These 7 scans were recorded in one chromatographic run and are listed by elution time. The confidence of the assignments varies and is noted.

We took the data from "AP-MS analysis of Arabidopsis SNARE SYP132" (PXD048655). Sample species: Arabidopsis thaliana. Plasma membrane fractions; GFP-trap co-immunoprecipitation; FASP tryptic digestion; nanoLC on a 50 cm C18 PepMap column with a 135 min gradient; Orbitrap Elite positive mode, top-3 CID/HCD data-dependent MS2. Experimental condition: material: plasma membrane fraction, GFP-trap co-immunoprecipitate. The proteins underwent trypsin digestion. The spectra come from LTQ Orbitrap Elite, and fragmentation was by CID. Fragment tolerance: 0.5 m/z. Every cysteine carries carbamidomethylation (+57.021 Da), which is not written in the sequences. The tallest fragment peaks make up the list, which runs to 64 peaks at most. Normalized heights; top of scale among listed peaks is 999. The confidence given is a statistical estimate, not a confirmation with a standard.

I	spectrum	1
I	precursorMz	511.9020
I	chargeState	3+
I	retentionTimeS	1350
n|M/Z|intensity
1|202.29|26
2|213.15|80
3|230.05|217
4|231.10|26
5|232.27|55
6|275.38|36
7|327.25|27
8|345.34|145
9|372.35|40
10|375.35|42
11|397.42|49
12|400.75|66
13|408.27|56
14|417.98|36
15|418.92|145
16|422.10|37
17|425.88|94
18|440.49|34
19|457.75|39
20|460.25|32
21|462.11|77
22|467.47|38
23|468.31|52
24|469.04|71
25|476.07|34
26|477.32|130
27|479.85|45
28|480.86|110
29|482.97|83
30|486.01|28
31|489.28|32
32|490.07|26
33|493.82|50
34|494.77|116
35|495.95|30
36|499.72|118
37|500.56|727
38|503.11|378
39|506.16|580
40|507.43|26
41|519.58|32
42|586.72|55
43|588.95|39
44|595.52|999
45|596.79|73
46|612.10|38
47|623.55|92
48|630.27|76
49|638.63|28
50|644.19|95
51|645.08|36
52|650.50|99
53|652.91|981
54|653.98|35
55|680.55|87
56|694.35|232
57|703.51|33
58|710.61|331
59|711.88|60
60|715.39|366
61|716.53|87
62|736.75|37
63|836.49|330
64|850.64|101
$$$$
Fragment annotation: {"y8²⁺": 482.97, "y10²⁺": 595.52, "y11²⁺": 652.91, "y12²⁺": 710.61, "b2": 230.05, "b3": 345.34, "b12²⁺": 694.35, "b2-NH3": 213.15, "p-H2O³⁺": 506.16}
Best hit: NDDPQTASRPW[Trp->Kynurenin]DK
Match probability: 80%
Not ruled out: n/a

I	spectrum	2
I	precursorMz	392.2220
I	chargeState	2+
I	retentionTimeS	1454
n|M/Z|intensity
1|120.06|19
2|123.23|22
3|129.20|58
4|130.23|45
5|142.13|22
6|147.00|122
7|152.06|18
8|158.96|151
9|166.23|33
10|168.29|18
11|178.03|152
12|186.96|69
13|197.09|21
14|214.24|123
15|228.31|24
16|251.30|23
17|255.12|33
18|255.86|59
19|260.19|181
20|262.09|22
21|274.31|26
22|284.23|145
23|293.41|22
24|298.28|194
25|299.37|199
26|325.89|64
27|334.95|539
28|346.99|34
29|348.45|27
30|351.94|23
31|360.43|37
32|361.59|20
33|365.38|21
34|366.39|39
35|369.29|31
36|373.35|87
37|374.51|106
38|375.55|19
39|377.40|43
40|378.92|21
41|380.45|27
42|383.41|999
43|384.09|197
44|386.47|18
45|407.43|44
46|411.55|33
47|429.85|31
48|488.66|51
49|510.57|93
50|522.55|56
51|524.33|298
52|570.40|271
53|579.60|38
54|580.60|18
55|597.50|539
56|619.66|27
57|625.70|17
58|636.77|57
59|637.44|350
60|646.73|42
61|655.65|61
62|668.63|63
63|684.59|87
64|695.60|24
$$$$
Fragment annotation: {"y1": 147.00, "y2": 260.19, "y3": 373.35, "y4": 510.57, "y5": 597.50, "y5²⁺": 299.37, "y6": 668.63, "y6²⁺": 334.95, "b3": 274.31, "b5": 524.33, "b6": 637.44, "y1-H2O": 129.20, "a2": 158.96, "p-H2O²⁺": 383.41, "p-NH3²⁺": 384.09}
Best hit: N[Deamidated]ASHLLK
Match probability: 99%
Not ruled out: n/a
Elemental formula: C34H58N10O11
Monoisotopic mass: 782.4287 Da
Precursor error: +1.0 ppm

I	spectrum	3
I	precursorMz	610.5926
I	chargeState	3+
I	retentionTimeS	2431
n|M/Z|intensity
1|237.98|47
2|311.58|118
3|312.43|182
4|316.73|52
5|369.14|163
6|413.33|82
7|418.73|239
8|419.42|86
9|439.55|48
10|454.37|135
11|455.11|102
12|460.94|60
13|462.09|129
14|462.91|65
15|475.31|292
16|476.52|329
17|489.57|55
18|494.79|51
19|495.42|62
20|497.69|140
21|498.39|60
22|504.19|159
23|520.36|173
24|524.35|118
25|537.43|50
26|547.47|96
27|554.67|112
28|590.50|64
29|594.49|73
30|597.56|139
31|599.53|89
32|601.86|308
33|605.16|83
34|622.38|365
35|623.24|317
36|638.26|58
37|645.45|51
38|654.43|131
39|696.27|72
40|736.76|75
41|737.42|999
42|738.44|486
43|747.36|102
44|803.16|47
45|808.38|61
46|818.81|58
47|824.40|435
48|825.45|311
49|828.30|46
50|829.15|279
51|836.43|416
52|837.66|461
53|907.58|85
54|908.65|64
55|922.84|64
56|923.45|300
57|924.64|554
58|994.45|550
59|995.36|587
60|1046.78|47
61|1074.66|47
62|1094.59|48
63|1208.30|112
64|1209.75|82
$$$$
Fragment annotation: {"y3": 475.31, "y4": 622.38, "y5": 737.42, "y6": 836.43, "y6²⁺": 418.73, "y7": 907.58, "y7²⁺": 454.37, "y8²⁺": 504.19, "y11²⁺": 645.45, "y12³⁺": 476.52, "b5": 638.26, "b7": 824.40, "b8": 923.45, "b8²⁺": 462.09, "b9": 994.45, "b9²⁺": 497.69, "b10²⁺": 547.47, "b14²⁺": 828.30, "y8-H2O²⁺": 494.79, "y5 isotope": 738.44}
Best hit: CENHN[Ammonia-loss]ADVAVDFYHR
Match probability: 50%
Not ruled out: CEN[Ammonia-loss]HNADVAVDFYHR - 25%

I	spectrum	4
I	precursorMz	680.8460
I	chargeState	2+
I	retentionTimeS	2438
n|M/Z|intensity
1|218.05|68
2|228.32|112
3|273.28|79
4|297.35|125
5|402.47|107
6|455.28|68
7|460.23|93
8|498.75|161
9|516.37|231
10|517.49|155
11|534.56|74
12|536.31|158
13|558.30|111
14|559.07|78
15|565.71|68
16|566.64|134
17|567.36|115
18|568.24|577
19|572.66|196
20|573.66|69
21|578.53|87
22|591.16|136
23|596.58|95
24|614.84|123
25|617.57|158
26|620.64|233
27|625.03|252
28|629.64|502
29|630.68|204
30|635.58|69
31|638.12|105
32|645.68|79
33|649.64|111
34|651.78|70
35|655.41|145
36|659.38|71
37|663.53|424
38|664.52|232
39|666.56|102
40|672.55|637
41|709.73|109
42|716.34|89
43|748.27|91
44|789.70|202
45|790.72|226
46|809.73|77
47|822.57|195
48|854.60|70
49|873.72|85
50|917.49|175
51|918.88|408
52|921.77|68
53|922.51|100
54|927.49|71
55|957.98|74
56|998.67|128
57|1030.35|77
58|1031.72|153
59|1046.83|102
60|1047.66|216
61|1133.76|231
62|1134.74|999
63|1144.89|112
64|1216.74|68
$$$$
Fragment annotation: {"y4": 402.47, "y5": 516.37, "y6": 629.64, "y7": 789.70, "y8": 917.49, "y9": 1046.83, "y10": 1133.76, "b2": 228.32, "b5": 572.66, "b3-H2O": 297.35, "b5 isotope": 573.66, "y6 isotope": 630.68}
Best hit: NLSQ[Deamidated]QCLNALAK
Match probability: 60%
Not ruled out: NLSQQ[Deamidated]CLNALAK - 30%

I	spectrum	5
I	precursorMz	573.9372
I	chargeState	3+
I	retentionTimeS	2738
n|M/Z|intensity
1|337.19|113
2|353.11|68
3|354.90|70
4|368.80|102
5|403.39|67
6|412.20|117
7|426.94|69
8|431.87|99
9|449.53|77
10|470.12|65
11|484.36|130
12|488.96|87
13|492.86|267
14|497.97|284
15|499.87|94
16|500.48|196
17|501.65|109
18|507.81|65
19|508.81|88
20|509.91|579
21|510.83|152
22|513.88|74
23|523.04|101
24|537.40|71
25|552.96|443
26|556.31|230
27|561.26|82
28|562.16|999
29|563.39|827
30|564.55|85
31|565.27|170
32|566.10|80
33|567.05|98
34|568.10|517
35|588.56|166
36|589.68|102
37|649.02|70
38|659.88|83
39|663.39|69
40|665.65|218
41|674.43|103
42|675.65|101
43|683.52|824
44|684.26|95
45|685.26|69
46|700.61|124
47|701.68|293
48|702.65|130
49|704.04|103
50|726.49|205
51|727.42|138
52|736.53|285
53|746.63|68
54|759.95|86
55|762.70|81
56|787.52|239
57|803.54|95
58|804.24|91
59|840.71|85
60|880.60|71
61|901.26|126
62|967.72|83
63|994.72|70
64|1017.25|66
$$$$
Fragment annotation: {"y2": 337.19, "y4": 563.39, "y5": 726.49, "y7²⁺": 449.53, "y8²⁺": 492.86, "y13²⁺": 746.63, "b7": 736.53, "b7²⁺": 368.80, "b9": 880.60, "b10": 994.72, "b10²⁺": 497.97, "b14²⁺": 787.52, "b8-H2O²⁺": 403.39, "b9-H2O²⁺": 431.87, "b10-H2O²⁺": 488.96, "b13-H2O²⁺": 683.52, "p-H2O³⁺": 568.10, "y4 isotope": 564.55}
Best hit: DLHDAIASGNYPEW[Trp->Kynurenin]K
Match probability: 90%
Not ruled out: n/a
Elemental formula: C76H110N20O26
Monoisotopic mass: 1718.7900 Da
Precursor error: -0.1 ppm

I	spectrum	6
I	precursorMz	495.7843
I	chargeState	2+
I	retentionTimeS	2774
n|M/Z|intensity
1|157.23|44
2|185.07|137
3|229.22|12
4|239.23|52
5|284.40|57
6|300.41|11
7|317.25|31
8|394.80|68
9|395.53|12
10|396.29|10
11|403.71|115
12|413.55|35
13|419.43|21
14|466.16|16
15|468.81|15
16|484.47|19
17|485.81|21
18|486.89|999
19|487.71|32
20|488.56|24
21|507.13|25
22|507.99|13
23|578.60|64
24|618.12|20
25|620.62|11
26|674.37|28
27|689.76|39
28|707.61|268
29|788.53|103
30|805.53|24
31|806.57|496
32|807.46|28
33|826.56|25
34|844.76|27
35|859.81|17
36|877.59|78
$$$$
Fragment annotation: {"y3": 317.25, "y5": 578.60, "y6": 707.61, "y7": 806.57, "y7²⁺": 403.71, "y8": 877.59, "b2": 185.07, "b3": 284.40, "b4": 413.55, "b5": 484.47, "b6": 674.37, "b8": 844.76, "y7-H2O": 788.53, "b8-H2O": 826.56, "a2": 157.23, "p-H2O²⁺": 486.89, "y7 isotope": 807.46}
Best hit: LAVEAW[Trp->Kynurenin]GLK
Match probability: 90%
Not ruled out: n/a
Elemental formula: C46H75N11O13
Monoisotopic mass: 989.5546 Da
Precursor error: -0.5 ppm

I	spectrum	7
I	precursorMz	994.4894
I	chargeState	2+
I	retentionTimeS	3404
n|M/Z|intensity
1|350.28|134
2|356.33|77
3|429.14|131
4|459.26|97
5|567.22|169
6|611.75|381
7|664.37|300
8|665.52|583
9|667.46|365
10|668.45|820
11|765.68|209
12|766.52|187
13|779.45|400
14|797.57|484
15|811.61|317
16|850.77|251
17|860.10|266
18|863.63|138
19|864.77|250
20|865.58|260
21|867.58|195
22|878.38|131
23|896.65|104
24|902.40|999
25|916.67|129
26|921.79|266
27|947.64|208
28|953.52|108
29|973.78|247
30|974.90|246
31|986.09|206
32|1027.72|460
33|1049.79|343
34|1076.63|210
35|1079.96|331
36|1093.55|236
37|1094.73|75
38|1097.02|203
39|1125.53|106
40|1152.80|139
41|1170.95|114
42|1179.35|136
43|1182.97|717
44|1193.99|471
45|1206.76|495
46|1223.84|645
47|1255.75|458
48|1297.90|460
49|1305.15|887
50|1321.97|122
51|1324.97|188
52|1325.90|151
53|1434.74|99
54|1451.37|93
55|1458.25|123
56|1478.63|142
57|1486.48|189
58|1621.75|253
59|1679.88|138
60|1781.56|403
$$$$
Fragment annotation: {"y5": 567.22, "y6": 664.37, "y7": 765.68, "y8": 864.77, "y9": 921.79, "y11": 1093.55, "y13": 1321.97, "y14": 1434.74, "y17²⁺": 916.67, "b6": 667.46, "b12": 1223.84, "b13": 1324.97, "y11-NH3": 1076.63, "y16-H2O²⁺": 850.77, "b4-H2O": 350.28, "b7-NH3": 779.45, "b8-NH3": 878.38, "b12-NH3": 1206.76, "a8": 867.58, "y11 isotope": 1094.73, "b13 isotope": 1325.90}
Best hit: GVNPWIEVDGGVTPAN[Deamidated]AYK
Match probability: 90%
Not ruled out: n/a
Elemental formula: C90H134N22O29
Monoisotopic mass: 1986.9687 Da
Precursor error: -2.2 ppm